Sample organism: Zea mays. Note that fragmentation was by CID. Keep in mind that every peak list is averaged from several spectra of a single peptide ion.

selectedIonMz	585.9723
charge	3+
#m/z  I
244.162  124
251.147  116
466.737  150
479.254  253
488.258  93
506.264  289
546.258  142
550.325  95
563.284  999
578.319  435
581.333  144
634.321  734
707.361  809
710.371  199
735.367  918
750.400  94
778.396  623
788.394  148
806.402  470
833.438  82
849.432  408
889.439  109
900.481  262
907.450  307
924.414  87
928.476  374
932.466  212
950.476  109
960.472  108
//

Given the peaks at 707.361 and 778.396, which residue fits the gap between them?
The observed gap, 71.035, agrees with the residue mass of alanine (A), 71.037.

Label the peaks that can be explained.
| m/z | ion |
|---|---|
| 506.264 | y4 |
| 563.284 | y5 +G |
| 634.321 | y6 +A |
| 735.367 | y7 +T |
| 806.402 | y8 +A |
| 907.450 | y9 +T |
| 251.147 | b2 +HL |
| 479.254 | b4 +VE |
| 578.319 | b5 +V |
| 707.361 | b6 +E |
| 778.396 | b7 +A |
| 849.432 | b8 +A |
| 950.476 | b9 +T |
| 488.258 | y4-18 |
| 546.258 | y5-17 |
| 788.394 | y8-18 |
| 889.439 | y9-18 |
| 960.472 | y10-18 |
| 932.466 | b9-18 |
| 466.737 | b9-18(2+) |
| 550.325 | a5 |
| 750.400 | a7 |

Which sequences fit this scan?
HLVEVEAATATAGPAYR (confident, 99%)